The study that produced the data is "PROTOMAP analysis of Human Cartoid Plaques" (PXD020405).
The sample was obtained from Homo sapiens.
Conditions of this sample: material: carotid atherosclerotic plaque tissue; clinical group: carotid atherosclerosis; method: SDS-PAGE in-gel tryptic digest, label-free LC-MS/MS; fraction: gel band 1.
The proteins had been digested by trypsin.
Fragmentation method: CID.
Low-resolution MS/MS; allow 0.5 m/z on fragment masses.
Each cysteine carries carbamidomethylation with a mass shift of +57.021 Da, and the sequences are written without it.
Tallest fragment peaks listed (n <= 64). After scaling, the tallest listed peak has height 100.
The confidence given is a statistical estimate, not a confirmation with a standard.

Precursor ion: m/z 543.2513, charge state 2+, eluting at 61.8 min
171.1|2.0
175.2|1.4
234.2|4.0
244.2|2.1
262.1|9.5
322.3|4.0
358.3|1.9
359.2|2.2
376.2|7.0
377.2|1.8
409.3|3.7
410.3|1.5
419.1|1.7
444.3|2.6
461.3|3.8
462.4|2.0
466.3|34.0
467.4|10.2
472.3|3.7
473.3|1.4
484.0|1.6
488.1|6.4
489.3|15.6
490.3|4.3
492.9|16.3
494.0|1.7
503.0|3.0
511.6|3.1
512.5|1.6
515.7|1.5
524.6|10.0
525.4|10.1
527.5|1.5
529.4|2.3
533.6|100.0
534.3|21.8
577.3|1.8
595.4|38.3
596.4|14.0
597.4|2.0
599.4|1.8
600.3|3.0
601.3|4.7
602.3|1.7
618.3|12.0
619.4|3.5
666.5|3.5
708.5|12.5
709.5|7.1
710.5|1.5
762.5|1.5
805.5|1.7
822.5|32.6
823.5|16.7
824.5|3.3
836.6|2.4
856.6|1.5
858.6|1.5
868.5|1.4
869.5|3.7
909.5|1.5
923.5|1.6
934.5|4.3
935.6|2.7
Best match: DFGFELDSR, probability 0.99
PTMs: none; Molecular formula: C48H68N12O17; Theoretical neutral mass: 1084.4825 Da; Mass error: +5.1 ppm; Share of listed intensity explained: 12%; Source protein: Isoform 2 of Protein phosphatase 1D (PPM1D, O15297-2); Organism: Homo sapiens; Order not shown by the fragments: D1-F2, G3-E5, L6-D7, S8-R9
Ions assigned:
- 244.2: y2-H2O
- 262.1: y2
- 359.2: y3-H2O
- 472.3: y4-H2O
- 596.4: b5
- 597.4: b5 13C
- 601.3: y5-H2O
- 602.3: y5-H2O 13C
- 823.5: y7
- 824.5: b7